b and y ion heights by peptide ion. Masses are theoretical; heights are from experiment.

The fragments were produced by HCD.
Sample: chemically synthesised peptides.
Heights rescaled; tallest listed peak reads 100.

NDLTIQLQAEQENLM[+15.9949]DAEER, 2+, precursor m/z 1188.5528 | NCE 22
175.119 11 y1
230.077 5 b2
304.162 21 y2
343.161 17 b3
433.204 24 y3
444.209 32 b4
504.241 17 y4
557.293 19 b5
619.268 28 y5
685.352 29 b6
766.304 33 y6
798.436 45 b7
879.388 20 y7
910.410 28 y15^2+
926.494 34 b8
966.952 29 y16^2+
993.431 47 y8
997.531 31 b9
1017.476 26 y17^2+
1074.018 21 y18^2+
1122.473 44 y9
1126.574 26 b10
1131.531 4 y19^2+
1250.532 55 y10
1254.632 14 b11
1379.574 61 y11
1383.675 25 b12
1450.611 100 y12
1497.718 9 b13
1578.670 78 y13
1610.802 17 b14
1691.754 60 y14
1757.837 12 b15
1819.813 56 y15
1872.864 6 b16
1932.897 9 y16
1943.901 8 b17

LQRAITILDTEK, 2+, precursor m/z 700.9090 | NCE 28
147.113 56 y1
242.150 5 b2
276.155 23 y2
377.203 72 y3
398.251 7 b3
455.298 5 b8^2+
492.230 30 y4
512.811 15 b9^2+
563.335 10 b10^2+
582.372 19 b5
605.314 21 y5
683.420 28 b6
718.398 6 y6
796.504 42 b7
819.446 10 y7
909.588 39 b8
932.530 4 y8
1003.567 11 y9
1024.615 100 b9
1125.663 26 b10
1254.705 60 b11

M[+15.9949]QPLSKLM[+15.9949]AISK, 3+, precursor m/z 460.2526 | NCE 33
147.113 40 y1
234.145 64 y2
276.101 51 b2
339.696 4 y6^2+
347.229 13 y3
373.154 2 b3
403.744 10 y7^2+
418.266 20 y4
447.260 44 y8^2+
486.238 3 b4
503.802 34 y9^2+
552.328 100 y10^2+
565.301 24 y5
616.823 3 b11^2+
678.385 37 y6
893.512 49 y8
1006.597 14 y9